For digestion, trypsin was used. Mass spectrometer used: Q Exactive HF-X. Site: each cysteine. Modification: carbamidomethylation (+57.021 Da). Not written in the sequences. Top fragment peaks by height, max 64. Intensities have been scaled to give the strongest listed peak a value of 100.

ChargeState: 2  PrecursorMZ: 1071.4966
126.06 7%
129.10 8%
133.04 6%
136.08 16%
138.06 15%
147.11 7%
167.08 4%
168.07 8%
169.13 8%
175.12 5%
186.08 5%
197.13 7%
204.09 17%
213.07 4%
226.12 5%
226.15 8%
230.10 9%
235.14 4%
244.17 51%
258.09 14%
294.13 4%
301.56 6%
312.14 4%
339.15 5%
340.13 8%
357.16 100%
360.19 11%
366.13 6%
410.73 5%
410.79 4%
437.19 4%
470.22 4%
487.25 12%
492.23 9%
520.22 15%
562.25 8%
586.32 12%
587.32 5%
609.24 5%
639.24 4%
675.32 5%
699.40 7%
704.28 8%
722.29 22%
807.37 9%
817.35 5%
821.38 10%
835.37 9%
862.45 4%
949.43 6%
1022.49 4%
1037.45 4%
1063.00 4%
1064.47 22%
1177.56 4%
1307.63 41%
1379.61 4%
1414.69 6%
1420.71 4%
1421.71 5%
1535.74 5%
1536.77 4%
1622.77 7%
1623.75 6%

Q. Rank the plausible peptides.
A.
1) CPVYSDIPTSCYLVQDPK (0.99)

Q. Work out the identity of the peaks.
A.
129.10	y1-H2O
133.04	a1
136.08	imm(Y)
147.11	y1
169.13	internal PV-CO
197.13	internal PV
226.15	y2-H2O
230.10	a2
244.17	y2
258.09	b2
339.15	b3-H2O
357.16	b3
360.19	internal PVY
437.19	internal CYL
470.22	y4-NH3
487.25	y4
492.23	a4
520.22	b4
562.25	internal PVYSD
586.32	y5
699.40	y6
807.37	a7
817.35	b7-H2O
835.37	b7
1022.49	y8
1307.63	y11
1420.71	y12
1421.71	y12 isotope
1535.74	y13
1622.77	y14

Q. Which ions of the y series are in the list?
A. y1, y2, y4, y5, y6, y8, y11, y12, y13 and y14.